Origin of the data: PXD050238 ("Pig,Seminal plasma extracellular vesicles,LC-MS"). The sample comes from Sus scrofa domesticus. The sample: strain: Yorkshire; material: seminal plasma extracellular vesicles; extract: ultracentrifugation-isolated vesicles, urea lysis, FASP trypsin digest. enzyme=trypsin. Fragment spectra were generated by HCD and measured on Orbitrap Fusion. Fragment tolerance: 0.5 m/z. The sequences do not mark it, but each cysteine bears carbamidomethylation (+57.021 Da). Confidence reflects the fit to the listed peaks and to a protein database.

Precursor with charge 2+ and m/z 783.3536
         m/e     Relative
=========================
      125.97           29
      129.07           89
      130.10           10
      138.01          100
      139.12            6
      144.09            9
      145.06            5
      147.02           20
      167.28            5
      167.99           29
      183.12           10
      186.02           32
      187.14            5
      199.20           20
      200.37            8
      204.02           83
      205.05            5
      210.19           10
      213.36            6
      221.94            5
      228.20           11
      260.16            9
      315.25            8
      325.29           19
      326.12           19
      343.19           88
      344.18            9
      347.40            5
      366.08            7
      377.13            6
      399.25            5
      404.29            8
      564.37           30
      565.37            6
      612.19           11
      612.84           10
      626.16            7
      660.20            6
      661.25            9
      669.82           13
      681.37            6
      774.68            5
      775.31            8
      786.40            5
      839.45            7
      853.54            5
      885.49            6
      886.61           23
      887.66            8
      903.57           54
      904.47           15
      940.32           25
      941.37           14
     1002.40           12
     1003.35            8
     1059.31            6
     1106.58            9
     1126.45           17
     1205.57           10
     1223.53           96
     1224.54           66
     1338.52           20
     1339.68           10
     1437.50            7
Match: KVDPGETCDCGSIK (99%)
Chemical formula: C62H104N18O25S2
Error: +4.2 ppm
Intensity explained: 53%
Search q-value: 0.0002
Neutral mass: 1564.693 Da
Order taken from the database: G5-E6, C8-D9
What each peak is: 129.07 y1-H2O, 147.02 y1, 210.19 b2-H2O, 228.20 b2, 260.16 y2, 315.25 a3, 325.29 b3-H2O, 326.12 b3-NH3, 343.19 b3, 347.40 y3, 404.29 y4, 564.37 y5, 565.37 y5 13C, 612.19 y11 2+, 661.25 y6-H2O, 669.82 y12 2+, 839.45 y7, 940.32 y8, 941.37 y8 13C, 1002.40 b9, 1003.35 b9 13C, 1126.45 y10, 1205.57 y11-H2O, 1223.53 y11, 1224.54 y11 13C, 1338.52 y12, 1339.68 y12 13C, 1437.50 y13